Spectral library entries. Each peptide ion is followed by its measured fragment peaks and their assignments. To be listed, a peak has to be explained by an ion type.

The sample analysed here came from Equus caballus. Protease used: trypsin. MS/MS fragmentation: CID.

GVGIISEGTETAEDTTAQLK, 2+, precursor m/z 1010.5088
72.080 16 immonium V
86.096 25 immonium L/I
129.104 9 a(2)
157.098 7 b(2)
214.120 42 b(3)
260.195 29 y(2)
299.204 45 a(4)
327.202 100 b(4)
412.293 27 a(5)
440.287 49 b(5)
527.318 9 b(6)
560.333 17 y(5)
603.797 7 y(11)^2
713.395 18 b(8)
814.427 11 b(9)
838.400 22 y(16)-H2O^2
905.451 24 y(8)
932.457 13 y(18)^2
943.471 8 b(10)
1001.494 21 p-H2O^2
1002.008 44 p-NH3^2
1026.506 8 b(11)-H2O
1077.532 55 y(10)
1115.555 25 b(12)
1244.604 24 b(13)
1307.641 13 y(12)
1364.669 11 y(13)
1476.698 9 y(14)-NH3
1543.702 18 b(16)-H2O
1562.703 24 y(15)-H2O
1580.719 34 y(15)
1693.793 16 y(16)
Reliability: confident, 99%

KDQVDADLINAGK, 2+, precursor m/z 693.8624
72.080 11 immonium V
84.080 71 immonium K-NH3
86.095 62 immonium L/I
87.054 14 immonium N
129.103 38 y(1)-H2O
244.128 100 b(2)
275.172 56 y(3)
372.185 48 b(3)
389.208 37 y(4)
563.292 18 y(11)-H2O^2
586.269 19 b(5)
615.393 5 y(6)
657.316 11 b(6)
684.849 8 p-H2O^2
685.345 25 p-NH3^2
1143.584 10 y(11)
Reliability: probable, 95%

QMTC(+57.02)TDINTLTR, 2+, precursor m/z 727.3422
74.060 11 immonium T
84.043 9 immonium Q-NH3
86.096 14 immonium L/I
101.072 4 a(1)
104.051 3 immonium M
133.041 5 immonium C(cam)
175.119 5 y(1)
232.112 32 a(2)
242.096 5 b(2)-H2O
243.079 3 b(2)-NH3
244.076 13 int(TC(+57.02)-H2O)
260.105 28 b(2)
262.087 7 int(TC(+57.02))
276.166 30 y(2)
344.126 8 b(3)-NH3
361.154 12 b(3)
389.252 7 y(3)
503.177 4 b(4)-H2O
504.157 4 b(4)-NH3
538.756 8 y(9)-NH3^2
597.792 3 y(10)^2
604.340 12 y(5)
717.425 19 y(6)
718.336 100 p-H2O^2
720.232 11 b(6)-NH3
814.436 5 y(7)-H2O
832.451 19 y(7)
933.501 31 y(8)
1093.535 13 y(9)
1194.578 28 y(10)
Reliability: confident, 99%